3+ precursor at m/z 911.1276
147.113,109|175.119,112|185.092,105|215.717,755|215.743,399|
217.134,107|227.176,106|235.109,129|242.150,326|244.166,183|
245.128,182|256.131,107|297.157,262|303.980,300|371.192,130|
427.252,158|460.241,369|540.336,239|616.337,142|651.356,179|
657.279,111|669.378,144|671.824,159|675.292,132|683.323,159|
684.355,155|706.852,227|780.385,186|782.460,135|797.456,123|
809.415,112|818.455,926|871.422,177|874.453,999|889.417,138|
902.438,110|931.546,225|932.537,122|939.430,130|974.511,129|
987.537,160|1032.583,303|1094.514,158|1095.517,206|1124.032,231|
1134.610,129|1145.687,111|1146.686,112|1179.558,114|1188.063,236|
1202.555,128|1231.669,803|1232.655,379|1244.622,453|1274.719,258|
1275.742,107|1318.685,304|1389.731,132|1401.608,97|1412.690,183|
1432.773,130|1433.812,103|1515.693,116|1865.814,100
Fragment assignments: 147.113 is y1, 256.131 is int. SPA, 297.157 is int. PAQ, 371.192 is b4-H2O, 616.337 is y11++, 874.453 is y8, 987.537 is y9, 1134.610 is y10, 1231.669 is y11, 1318.685 is y12, 1389.731 is y13
Putative peptide: VSTTTDSPVSPAQAASPFIPVDELSSK 90%
Mods: none; Elemental formula: C119H191N29O44; Error: +0.4 ppm; Intensity explained: 23%; Cleavages seen: 7 of 26; Source protein: FAM122A protein (FAM122A, A6QLK8); Protein positions: 261-287; Precursor neutral mass: 2730.361 Da

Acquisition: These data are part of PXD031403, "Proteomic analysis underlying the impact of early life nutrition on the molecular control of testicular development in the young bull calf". The sample comes from Bos taurus. The sample: material: testes parenchyma. The digest was prepared with trypsin. Measured on Q Exactive (HCD).